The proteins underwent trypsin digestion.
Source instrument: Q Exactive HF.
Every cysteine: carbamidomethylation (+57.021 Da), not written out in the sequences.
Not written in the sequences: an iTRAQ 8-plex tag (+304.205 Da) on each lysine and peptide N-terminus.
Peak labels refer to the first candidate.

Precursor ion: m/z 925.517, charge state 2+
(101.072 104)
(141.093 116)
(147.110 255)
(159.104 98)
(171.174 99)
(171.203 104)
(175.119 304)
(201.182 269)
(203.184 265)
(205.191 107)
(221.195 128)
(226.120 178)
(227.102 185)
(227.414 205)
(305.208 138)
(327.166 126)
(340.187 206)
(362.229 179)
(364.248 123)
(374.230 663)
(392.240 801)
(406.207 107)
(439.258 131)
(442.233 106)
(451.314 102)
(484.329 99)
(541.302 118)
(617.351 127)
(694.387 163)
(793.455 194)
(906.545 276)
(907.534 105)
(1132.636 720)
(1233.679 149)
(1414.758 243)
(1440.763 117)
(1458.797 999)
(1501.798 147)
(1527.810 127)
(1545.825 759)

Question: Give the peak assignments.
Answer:
y1 +R 175.119
y6 694.387
y7 +V 793.455
y8 +L 906.545
y10 +PE 1132.636
y11 +T 1233.679
y13 +PQ 1458.797
b1 +S 392.240
b3 +PQ 617.351
y3-NH3 406.207
y13-H2O 1440.763
a1 364.248
internal PQ 226.120
internal PE 227.102
internal PQT 327.166
internal PEL 340.187
imm(Q) 101.072

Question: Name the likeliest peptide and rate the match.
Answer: SPQTPELVSALTFR
Posterior probability: 0.99

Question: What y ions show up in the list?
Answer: y1, y6, y7, y8, y10, y11 and y13.